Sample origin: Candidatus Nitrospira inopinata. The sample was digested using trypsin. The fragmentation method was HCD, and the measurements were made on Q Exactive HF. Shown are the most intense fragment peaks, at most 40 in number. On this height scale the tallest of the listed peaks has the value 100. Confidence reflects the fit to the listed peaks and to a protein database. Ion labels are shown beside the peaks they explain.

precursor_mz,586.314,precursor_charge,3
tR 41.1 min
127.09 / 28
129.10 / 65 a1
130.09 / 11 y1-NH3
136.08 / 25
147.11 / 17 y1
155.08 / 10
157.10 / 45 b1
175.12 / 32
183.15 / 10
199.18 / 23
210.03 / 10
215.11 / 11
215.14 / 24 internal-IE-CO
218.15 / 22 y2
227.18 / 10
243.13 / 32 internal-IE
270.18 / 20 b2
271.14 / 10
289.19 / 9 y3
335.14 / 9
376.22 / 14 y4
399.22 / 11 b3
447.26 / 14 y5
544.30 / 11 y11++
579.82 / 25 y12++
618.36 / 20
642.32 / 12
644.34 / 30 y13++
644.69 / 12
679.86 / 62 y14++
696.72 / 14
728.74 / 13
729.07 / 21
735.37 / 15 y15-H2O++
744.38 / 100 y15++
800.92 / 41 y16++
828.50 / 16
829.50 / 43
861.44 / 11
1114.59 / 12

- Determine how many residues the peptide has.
  It contains 17 residues.

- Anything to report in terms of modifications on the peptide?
  Yes - carbamylation on the N-terminus.

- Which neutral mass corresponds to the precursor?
  1755.920 Da, calculated as (m/z − 1.00728) × 3.

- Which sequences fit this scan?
  [Carbamyl]-LIEAEAARDQAVASAAK
Probability: 0.85
Lower-ranked matches: something unlisted [0.15]

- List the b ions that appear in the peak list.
  b1, b2 and b3.

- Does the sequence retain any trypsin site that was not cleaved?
  1 missed: after R8.